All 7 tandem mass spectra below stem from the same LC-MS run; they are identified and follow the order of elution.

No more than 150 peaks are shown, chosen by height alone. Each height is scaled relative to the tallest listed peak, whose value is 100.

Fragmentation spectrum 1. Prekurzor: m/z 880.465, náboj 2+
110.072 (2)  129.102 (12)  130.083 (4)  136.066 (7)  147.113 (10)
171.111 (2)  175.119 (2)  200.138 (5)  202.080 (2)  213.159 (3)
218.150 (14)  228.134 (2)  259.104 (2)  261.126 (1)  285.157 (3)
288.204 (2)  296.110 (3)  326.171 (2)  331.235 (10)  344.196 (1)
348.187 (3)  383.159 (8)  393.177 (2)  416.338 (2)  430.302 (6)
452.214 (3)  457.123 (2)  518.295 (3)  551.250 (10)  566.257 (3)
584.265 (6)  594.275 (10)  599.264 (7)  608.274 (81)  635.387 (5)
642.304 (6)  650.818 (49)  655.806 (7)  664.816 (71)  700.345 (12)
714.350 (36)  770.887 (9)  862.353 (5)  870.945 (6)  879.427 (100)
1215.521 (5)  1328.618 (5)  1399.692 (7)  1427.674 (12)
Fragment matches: 608.274 -> b10²⁺, 664.816 -> b11²⁺, 714.350 -> b12²⁺, 218.150 -> y2, 129.102 -> y1-H2O, 1427.674 -> b12, 331.235 -> y3, 551.250 -> b9²⁺, 147.113 -> y1, 770.887 -> b13²⁺, 1399.692 -> a12, 599.264 -> b10-H2O²⁺, 655.806 -> b11-H2O²⁺, 430.302 -> y4, 870.945 -> precursor-NH3²⁺, 1215.521 -> b10, 1328.618 -> b11, 200.138 -> y2-H2O, 213.159 -> internal-IV, 228.134 -> internal-NI, 171.111 -> b2, 110.072 -> imm. H
Peptide call: LGETYRDHENIVIAK isolated at M+2
Match probability: 0.99
Calculated mass: 1756.9108 Da
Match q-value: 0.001
Protein match: Protein disulfide-isomerase (P4HB, P09102)
Position in protein: 415-429
Residues the ladder does not order: L1-G2, E3-E9

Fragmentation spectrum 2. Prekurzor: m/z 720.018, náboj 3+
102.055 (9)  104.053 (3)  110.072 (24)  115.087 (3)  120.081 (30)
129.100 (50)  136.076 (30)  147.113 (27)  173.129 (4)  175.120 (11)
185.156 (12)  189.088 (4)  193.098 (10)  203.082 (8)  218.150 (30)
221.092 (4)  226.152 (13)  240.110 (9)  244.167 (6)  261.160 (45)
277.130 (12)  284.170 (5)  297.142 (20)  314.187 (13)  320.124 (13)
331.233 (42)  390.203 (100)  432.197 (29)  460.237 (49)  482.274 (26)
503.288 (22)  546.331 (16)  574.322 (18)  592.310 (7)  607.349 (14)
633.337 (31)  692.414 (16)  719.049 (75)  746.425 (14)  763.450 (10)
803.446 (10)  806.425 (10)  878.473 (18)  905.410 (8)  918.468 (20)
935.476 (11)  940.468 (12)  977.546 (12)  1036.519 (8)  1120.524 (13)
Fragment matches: 633.337 -> b5, 120.081 -> imm. F, 147.113 -> y1, 918.468 -> b8, 746.425 -> b6, 1120.524 -> b10, 935.476 -> y8, 806.425 -> y7, 803.446 -> b7, 102.055 -> imm. E, 1036.519 -> y9, 905.410 -> b16²⁺
Peptide call: RLESFLGDSDTEDSKEISK isolated at M+2
Match probability: 0.99
Calculated mass: 2155.0281 Da
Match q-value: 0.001
Protein match: Neurabin-1 (PPP1R19L, A0A8V0ZMJ8)
Position in protein: 264-282
Residues the ladder does not order: R1-F5, S9-D10, D13-E16, I17-S18

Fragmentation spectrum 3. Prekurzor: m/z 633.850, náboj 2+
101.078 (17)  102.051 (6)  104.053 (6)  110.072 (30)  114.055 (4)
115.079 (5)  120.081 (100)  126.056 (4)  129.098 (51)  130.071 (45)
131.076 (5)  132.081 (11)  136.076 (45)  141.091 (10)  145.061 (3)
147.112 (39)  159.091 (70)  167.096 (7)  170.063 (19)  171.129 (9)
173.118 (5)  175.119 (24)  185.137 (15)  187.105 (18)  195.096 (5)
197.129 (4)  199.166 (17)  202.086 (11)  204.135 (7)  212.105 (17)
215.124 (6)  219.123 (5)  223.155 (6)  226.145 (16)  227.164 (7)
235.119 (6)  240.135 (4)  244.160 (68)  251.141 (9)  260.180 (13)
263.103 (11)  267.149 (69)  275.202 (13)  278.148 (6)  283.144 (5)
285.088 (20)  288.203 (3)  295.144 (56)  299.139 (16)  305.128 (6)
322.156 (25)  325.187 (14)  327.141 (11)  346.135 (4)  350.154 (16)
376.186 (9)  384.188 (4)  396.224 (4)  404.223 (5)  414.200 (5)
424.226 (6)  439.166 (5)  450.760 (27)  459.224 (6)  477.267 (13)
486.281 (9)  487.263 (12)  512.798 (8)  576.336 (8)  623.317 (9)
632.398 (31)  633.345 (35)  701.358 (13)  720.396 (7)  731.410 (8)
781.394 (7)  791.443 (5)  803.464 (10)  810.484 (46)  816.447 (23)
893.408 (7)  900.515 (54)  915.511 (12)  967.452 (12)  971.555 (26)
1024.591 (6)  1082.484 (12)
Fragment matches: 120.081 -> imm. F, 267.149 -> a2, 295.144 -> b2, 900.515 -> y8, 147.112 -> y1, 633.345 -> precursor²⁺, 450.760 -> y8²⁺, 971.555 -> y9, 325.187 -> internal-PNL, 477.267 -> y4, 803.464 -> y7, 486.281 -> y9²⁺, 576.336 -> y5, 396.224 -> internal-APNL
Peptide call: FFAPNLVSDKK isolated at M+1
Match probability: 0.99
Calculated mass: 1264.6816 Da
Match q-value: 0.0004
Protein match: IQ motif containing GTPase activating protein 2 (IQGAP2, A0A8V0Y7K9)
Position in protein: 81-91
Residues the ladder does not order: N5-L6, S8-K10

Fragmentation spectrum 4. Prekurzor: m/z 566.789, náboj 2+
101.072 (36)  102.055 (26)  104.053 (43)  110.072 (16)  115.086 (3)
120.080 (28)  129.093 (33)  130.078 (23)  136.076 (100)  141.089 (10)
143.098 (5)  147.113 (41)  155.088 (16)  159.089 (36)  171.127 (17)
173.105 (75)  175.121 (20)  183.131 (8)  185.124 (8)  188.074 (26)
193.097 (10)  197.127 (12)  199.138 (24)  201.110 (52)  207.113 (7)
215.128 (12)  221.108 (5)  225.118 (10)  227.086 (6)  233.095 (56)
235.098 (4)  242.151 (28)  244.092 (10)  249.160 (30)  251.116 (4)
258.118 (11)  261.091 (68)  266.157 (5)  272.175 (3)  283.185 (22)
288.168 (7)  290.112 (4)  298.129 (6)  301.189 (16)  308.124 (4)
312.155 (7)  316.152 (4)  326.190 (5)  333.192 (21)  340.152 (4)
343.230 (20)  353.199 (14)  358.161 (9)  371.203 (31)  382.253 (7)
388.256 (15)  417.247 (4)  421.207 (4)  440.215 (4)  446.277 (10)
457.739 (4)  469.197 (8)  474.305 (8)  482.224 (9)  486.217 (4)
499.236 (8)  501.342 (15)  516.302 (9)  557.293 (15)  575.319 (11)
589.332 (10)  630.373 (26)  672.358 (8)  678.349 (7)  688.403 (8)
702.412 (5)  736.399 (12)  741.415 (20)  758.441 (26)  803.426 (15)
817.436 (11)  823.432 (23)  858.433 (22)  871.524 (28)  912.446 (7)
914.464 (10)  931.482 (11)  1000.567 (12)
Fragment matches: 147.113 -> y1, 101.072 -> imm. Q, 159.089 -> imm. W, 102.055 -> imm. E, 333.192 -> y2, 803.426 -> y6, 575.319 -> y4, 931.482 -> y7, 914.464 -> y7-NH3, 446.277 -> y3, 688.403 -> y5, 457.739 -> y7-NH3²⁺
Peptide call: AEQDIELWK isolated at M+1
Match probability: 0.90
Calculated mass: 1130.5608 Da
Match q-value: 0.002
Residues the ladder does not order: A1-E2

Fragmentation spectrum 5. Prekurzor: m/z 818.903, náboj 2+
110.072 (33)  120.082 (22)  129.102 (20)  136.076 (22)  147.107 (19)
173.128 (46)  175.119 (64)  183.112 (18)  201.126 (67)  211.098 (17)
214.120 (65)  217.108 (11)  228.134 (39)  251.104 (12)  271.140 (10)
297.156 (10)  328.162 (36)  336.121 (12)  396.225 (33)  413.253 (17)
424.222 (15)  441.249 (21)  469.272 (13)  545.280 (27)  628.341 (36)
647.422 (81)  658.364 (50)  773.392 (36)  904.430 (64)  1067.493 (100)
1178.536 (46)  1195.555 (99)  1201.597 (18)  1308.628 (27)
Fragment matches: 1067.493 -> y8, 1195.555 -> y9, 214.120 -> b3, 175.119 -> y1, 904.430 -> y7, 658.364 -> y5, 1178.536 -> y9-NH3, 228.134 -> internal-NI, 773.392 -> y6, 328.162 -> b4, 545.280 -> y4, 1308.628 -> y10, 136.076 -> imm. Y, 441.249 -> b5, 413.253 -> a5, 424.222 -> b5-NH3, 271.140 -> internal-GVN
Peptide call: GGVNIQYMDLQQNR isolated at M+1
Match probability: 0.99
Calculated mass: 1634.7835 Da
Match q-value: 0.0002
Protein match: Nuclear pore complex protein Nup133 (NUP133, A0A8V0Y4X5)
Position in protein: 364-377
Residues the ladder does not order: G1-V3, Q11-N13

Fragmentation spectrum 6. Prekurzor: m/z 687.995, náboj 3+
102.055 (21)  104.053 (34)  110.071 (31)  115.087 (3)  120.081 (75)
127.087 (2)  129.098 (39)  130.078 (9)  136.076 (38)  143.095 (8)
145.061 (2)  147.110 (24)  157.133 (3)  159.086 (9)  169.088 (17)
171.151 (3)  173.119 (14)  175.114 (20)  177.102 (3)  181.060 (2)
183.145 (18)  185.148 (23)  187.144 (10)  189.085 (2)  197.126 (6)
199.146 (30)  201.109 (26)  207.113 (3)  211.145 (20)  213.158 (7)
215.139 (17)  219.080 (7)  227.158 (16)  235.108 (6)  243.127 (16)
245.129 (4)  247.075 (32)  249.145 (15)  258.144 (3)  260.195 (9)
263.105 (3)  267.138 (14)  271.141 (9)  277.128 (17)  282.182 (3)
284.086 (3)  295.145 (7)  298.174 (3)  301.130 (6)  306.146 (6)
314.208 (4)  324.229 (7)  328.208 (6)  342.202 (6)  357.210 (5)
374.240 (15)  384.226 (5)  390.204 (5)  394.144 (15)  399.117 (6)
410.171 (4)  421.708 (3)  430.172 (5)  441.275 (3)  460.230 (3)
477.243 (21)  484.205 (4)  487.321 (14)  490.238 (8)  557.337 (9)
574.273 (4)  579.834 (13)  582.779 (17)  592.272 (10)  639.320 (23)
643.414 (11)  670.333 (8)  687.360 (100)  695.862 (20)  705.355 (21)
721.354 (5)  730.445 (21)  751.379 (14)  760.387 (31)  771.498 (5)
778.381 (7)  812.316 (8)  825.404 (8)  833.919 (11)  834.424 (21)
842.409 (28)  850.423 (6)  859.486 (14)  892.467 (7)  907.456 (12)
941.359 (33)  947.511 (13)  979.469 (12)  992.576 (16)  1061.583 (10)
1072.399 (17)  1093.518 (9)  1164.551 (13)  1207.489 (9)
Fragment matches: 120.081 -> imm. F, 104.053 -> imm. M, 247.075 -> b2, 110.071 -> imm. H, 760.387 -> y13²⁺, 842.409 -> y7, 639.320 -> y11²⁺, 834.424 -> y14²⁺ M+1, 477.243 -> y4, 705.355 -> y6, 102.055 -> imm. E, 695.862 -> y12²⁺, 582.779 -> y10²⁺, 394.144 -> b3, 751.379 -> y13-H2O²⁺, 1164.551 -> y10, 907.456 -> y15²⁺, 979.469 -> y8, 833.919 -> y14²⁺, 592.272 -> y5, 1093.518 -> y9, 825.404 -> y14-NH3²⁺, 490.238 -> y8²⁺, 219.080 -> a2, 390.204 -> y3, 574.273 -> y10-NH3²⁺, 245.129 -> y2-NH3, 410.171 -> internal-DFF, 421.708 -> y7²⁺
Peptide call: MDFFELLANHHLDSQSR isolated at M+2
Match probability: 0.99
Calculated mass: 2058.9582 Da
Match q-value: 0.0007
Protein match: Transcription elongation regulator 1 (TCERG1, A0A8V0YLI3)
Position in protein: 694-710
Residues the ladder does not order: M1-D2, Q15-R17

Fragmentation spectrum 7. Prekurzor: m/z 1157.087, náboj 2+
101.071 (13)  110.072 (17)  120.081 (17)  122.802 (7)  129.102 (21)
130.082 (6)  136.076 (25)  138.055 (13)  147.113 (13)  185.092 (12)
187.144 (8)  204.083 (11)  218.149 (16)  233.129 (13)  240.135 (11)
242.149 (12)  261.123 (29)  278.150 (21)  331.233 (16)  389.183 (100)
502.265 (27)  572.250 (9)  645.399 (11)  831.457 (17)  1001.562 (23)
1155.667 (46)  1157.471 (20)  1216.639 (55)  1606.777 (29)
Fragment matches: 389.183 -> internal-PYQ, 1216.639 -> y12, 1606.777 -> y16, 502.265 -> internal-PYQI, 136.076 -> imm. Y, 1001.562 -> y10, 129.102 -> y1-H2O, 831.457 -> y8, 218.149 -> y2, 331.233 -> y3, 147.113 -> y1, 101.071 -> imm. Q, 242.149 -> internal-GLA, 185.092 -> b2-H2O, 645.399 -> y6
Peptide call: TTPYQIAC[+45.9877]GISQGLADNTVIAK isolated at M+3
Match probability: 0.90
Calculated mass: 2309.1396 Da
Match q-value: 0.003
Residues the ladder does not order: T1-I6, A7-I10, S11-Q12, G13-L14, A15-D16, N17-V19

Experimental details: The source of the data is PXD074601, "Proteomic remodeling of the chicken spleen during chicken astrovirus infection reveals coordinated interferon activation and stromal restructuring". Sample organism: Gallus gallus. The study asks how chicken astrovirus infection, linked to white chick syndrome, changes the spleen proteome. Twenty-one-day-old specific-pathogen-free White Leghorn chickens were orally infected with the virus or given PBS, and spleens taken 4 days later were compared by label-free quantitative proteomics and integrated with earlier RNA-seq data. Recorded for this sample: strain: specific-pathogen-free White Leghorn; material: spleen; time: 4 days post-infection. The digestion used trypsin. Source instrument: Q Exactive.